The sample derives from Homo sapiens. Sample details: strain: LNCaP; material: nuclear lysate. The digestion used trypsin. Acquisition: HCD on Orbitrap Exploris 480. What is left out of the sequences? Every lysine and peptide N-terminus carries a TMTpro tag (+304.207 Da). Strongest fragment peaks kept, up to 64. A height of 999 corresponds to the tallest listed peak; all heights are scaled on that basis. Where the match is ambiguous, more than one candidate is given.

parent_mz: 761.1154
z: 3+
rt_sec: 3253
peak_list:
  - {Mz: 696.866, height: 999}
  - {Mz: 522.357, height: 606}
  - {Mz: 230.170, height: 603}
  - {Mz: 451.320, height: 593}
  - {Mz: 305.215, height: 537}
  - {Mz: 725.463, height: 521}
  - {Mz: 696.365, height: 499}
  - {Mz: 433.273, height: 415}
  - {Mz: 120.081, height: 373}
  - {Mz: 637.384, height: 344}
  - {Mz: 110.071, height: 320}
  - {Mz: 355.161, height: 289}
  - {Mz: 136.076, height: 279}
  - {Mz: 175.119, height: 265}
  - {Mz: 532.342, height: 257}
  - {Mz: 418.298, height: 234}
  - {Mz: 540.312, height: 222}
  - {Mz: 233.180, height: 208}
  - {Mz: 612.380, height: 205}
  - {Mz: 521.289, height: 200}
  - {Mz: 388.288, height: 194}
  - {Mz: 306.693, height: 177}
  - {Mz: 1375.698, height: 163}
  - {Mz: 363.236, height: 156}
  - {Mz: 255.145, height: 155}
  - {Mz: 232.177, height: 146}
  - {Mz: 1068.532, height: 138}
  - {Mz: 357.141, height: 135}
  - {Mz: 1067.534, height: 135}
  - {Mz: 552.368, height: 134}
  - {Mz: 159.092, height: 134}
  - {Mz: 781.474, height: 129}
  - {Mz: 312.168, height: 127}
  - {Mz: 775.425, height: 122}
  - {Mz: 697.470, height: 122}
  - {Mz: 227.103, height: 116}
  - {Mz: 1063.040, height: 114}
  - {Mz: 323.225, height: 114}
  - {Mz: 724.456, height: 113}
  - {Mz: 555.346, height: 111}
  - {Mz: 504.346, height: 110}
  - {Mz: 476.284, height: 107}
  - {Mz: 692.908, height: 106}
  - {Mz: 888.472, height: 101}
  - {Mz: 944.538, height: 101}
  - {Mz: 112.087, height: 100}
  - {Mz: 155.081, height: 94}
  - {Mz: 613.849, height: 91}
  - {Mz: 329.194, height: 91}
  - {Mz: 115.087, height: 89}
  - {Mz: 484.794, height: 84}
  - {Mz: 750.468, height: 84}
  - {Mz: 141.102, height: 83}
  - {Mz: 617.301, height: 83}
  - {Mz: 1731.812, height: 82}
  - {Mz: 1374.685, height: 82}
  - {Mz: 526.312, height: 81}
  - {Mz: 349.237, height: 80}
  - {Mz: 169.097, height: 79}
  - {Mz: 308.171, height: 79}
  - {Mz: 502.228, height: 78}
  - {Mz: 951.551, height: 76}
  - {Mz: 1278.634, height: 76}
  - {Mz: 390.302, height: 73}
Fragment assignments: 120.08: imm(F), 305.22: intact tag, 451.32: y1, 504.35: y2-18, 521.29: b2, 522.36: y2, 555.35: b5^2+, 637.38: y3, 692.91: b7^2+, 750.47: y4
Peptide: TDGKVFQFLN(+0.98)AK
Posterior probability: 0.99
PTMs: deamidation on N10 | Molecular formula: C87[13C]21H172N18[15N]6O28 | Monoisotopic mass: 2280.3300 Da | Error: -2.4 ppm | Share of listed intensity explained: 24% | Backbone bonds with an ion: 7 of 11 | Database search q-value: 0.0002 | Residues whose order the peaks leave open: T1-D2, G3-V5, F6-Q7